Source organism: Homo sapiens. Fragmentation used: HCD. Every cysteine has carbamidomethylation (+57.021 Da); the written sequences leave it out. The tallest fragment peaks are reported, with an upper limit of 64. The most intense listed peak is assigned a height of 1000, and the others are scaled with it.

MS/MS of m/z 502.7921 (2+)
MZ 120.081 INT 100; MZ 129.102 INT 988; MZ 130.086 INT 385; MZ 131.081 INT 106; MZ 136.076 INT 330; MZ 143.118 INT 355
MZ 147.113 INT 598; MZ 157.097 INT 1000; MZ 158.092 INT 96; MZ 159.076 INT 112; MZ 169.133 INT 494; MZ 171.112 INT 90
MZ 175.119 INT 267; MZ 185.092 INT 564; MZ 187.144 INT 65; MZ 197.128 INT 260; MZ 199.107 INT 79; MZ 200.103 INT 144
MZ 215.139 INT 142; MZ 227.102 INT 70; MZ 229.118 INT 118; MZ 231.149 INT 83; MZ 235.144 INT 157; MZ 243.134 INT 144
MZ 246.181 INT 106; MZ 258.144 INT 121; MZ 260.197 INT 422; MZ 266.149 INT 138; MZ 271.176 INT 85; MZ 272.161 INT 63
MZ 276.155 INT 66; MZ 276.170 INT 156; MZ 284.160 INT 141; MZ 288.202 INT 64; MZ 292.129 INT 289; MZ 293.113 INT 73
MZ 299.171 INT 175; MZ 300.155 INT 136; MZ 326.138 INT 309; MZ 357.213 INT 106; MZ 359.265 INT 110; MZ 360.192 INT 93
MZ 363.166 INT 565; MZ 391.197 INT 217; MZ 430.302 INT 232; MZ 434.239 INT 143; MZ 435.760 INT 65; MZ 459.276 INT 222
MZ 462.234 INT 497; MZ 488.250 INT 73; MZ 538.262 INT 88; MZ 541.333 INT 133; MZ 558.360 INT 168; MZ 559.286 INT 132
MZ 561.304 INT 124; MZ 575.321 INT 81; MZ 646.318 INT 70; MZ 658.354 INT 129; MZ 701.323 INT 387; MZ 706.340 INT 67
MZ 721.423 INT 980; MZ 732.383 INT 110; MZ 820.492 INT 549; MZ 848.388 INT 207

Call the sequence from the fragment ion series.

Since the precursor at m/z 502.7921 has charge 2+, its neutral mass is 1003.570 Da.

y-ion ladder, read starting at the C-terminus, from H2O plus a proton (19.018):
y1 147.113: +128.095 = K
y2 260.197: +113.084 = L/I
y3 359.265: +99.068 = V
y4 430.302: +71.037 = A
y5 558.360: +128.058 = Q
y6 721.423: +163.063 = Y
y7 820.492: +99.069 = V
MH+ - last y ion: 184.08 = perhaps P + S (order unknown)

From the N-terminus, the b series, with one proton (1.007) as its origin:
b2 185.092: +184.085 = perhaps P + S (order unknown)
b3 284.160: +99.068 = V
b(n) 646.318: +362.158 = a gap (residues unknown)
Whole peptide (MH+, less water) minus the last b ion: 340.25 = a gap (residues unknown)

Combined: [gap 184.085]VYQAVLK. These steps give only the mass of each gap. L stands for leucine or isoleucine, which have the same mass.

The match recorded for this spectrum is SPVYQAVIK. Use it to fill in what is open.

184.085: SP, 184.085 by calculation
The whole peptide comes to 1003.570 Da, against 1003.570 measured.

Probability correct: 99%
Assigned peaks: 147.113 (y1), 260.197 (y2), 359.265 (y3), 430.302 (y4), 558.360 (y5), 721.423 (y6), 820.492 (y7), 459.276 (y8++), 185.092 (b2), 284.160 (b3), 646.318 (b6), 129.102 (y1-H2O), 130.086 (y1-NH3), 541.333 (y5-NH3), 266.149 (b3-H2O), 157.097 (a2), 143.118 (internal-AV-CO), 169.133 (internal-PV-CO), 171.112 (internal-AV), 197.128 (internal-PV), 200.103 (internal-QA), 292.129 (internal-YQ), 299.171 (internal-QAV), 360.192 (internal-PVY), 363.166 (internal-YQA), 391.197 (internal-VYQ), 462.234 (internal-VYQA), 488.250 (internal-PVYQ), 559.286 (internal-PVYQA), 658.354 (internal-PVYQAV), 136.076 (imm(Y))